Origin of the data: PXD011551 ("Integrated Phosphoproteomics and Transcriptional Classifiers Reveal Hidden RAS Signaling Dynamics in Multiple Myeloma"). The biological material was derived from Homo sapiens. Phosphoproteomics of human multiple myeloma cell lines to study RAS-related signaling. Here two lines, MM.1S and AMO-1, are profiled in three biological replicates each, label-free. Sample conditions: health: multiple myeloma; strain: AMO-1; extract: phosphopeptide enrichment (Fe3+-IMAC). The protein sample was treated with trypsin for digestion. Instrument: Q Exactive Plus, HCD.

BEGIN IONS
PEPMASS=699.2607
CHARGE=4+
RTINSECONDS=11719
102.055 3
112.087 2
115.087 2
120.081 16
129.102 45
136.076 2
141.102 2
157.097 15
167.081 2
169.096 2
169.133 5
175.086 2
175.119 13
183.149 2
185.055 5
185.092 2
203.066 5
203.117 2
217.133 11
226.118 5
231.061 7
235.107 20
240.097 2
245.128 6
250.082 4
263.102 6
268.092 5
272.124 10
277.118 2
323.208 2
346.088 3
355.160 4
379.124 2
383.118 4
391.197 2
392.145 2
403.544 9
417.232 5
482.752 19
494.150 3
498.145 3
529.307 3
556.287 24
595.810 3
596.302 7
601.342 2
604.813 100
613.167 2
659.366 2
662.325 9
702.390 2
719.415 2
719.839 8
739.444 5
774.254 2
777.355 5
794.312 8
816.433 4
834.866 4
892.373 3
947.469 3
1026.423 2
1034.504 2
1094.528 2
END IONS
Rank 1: GVDFES[+79.9663]S[+79.9663]EDDDDDPFMNTSSLRR (near certain, 99%)
Molecular formula: C107H162N30O52P2S; Theoretical neutral mass: 2793.0150 Da; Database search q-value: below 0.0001; From protein: Double-strand break repair protein MRE11 (MRE11, P49959); Neutral mass: 2793.014 Da; Order taken from the database: G1-V2, F4-E8, T18-R22
Fragment matches: 604.813 y10++, 129.102 a2, 556.287 y9++, 235.107 internal DF-CO, 482.752 y8++, 120.081 imm(F), 157.097 b2, 175.119 y1, 217.133 internal PF-CO, 272.124 b3, 403.544 y10+++, 662.325 y11++, 719.839 y12++, 231.061 internal DD, 596.302 y10-NH3++, 245.128 internal PF, 263.102 internal DF, 777.355 y13++, 417.232 y7++, 203.066 internal DD-CO, 834.866 y14++, 816.433 y7-NH3, 102.055 imm(E), 595.810 y10-H2O++, 947.469 y8-NH3, 892.373 y15++, 346.088 internal DDD, 112.087 imm(R-NH3), 277.118 internal FE, 392.145 internal DFE, 601.342 y5-NH3, 719.415 y6, 702.390 y6-NH3